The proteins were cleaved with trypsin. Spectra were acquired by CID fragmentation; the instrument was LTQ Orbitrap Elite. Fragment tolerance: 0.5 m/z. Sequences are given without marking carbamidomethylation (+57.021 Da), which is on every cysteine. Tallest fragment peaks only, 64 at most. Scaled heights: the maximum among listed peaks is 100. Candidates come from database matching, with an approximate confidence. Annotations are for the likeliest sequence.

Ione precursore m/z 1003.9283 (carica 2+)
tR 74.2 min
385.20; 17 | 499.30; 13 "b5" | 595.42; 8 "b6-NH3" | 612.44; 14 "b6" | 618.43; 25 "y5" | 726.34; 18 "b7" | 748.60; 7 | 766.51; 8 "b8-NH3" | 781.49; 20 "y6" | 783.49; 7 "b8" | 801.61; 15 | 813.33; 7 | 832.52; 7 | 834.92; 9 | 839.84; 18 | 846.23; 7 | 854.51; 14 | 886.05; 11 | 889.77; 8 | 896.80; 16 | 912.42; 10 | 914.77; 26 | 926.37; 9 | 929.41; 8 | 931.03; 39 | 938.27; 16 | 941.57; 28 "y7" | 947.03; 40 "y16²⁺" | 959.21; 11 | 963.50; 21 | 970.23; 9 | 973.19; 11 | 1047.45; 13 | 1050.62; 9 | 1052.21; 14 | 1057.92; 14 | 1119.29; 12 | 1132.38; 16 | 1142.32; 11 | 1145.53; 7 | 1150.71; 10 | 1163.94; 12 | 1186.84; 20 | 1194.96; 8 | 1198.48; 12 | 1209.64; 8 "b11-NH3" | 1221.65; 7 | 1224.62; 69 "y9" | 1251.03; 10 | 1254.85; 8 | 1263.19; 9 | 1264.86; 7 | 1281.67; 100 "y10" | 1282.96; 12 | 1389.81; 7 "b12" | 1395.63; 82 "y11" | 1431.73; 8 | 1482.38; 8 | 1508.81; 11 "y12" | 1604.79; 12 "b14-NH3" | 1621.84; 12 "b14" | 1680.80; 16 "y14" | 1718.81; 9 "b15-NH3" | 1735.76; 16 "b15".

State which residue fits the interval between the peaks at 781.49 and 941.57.
It works out to 160.08, which fits cysteine (C) with carbamidomethylation (residue mass 160.03).

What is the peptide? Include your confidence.
NPDGDINGPWCYTMNPR (0.99)

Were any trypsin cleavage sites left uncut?
Missed sites: 0.